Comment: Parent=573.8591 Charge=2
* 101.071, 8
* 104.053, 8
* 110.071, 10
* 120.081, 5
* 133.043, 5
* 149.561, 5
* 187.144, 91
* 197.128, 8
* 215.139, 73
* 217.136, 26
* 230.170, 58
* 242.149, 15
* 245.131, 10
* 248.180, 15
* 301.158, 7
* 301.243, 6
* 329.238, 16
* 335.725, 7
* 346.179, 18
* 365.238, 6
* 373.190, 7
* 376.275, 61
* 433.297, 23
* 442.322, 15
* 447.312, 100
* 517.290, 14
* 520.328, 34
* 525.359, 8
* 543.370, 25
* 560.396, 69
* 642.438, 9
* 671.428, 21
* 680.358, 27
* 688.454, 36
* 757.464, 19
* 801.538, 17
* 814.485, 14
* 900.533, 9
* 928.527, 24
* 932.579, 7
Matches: {"TLMLQIAK[+229.1629]": 0.99}
Formula: C49[13C]4H96N11[15N]O13S
Monoisotopic mass: 1145.7045 Da
Mass error: -0.7 ppm
Observed mass: 1145.704 Da
Peaks accounted for:
- 376.275: y1
- 447.312: y2
- 560.396: y3
- 688.454: y4
- 801.538: y5
- 932.579: y6
- 215.139: b2
- 346.179: b3
- 543.370: y3-NH3
- 671.428: y4-NH3
- 197.128: b2-H2O
- 187.144: a2
- 217.136: int LM-CO
- 242.149: int LQ
- 245.131: int LM
- 373.190: int MLQ
- 101.071: imm Q
- 104.053: imm M
- 230.170: cleaved tag

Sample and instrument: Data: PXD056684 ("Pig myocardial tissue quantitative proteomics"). Taxon: Sus scrofa domesticus. Sample conditions: strain: Large White; material: myocardial tissue. Proteins were subjected to digestion with trypsin. Fragmentation: HCD; instrument: Orbitrap Fusion.